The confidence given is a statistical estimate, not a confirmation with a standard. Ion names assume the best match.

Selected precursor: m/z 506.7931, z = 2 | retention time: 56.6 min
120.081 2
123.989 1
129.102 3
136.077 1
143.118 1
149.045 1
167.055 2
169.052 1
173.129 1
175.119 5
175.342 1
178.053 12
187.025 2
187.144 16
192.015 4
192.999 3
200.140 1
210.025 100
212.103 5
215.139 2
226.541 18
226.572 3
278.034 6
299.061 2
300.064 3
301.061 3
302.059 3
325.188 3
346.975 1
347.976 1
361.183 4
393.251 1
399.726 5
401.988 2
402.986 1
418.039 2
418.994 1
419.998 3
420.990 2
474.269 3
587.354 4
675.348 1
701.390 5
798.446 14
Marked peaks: y1 +R (175.119); y3 +AD (361.183); y4 +L (474.269); y5 +L (587.354); y6 +N (701.390); y7 +P (798.446); y7^2+ (399.726); b2 +TI (215.139); a2 (187.144); int(IPN) (325.188)
Candidate: TIPNLLADR
Match probability: 99%
Mods: none
Formula: C44H77N13O14
Bonds covered: 6 of 8
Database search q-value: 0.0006
Residues whose order the peaks leave open: T1-I2, A7-D8

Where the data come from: Biological source: Fomitopsis pinicola. The sample was digested using trypsin. Instrument: Orbitrap Exploris 480.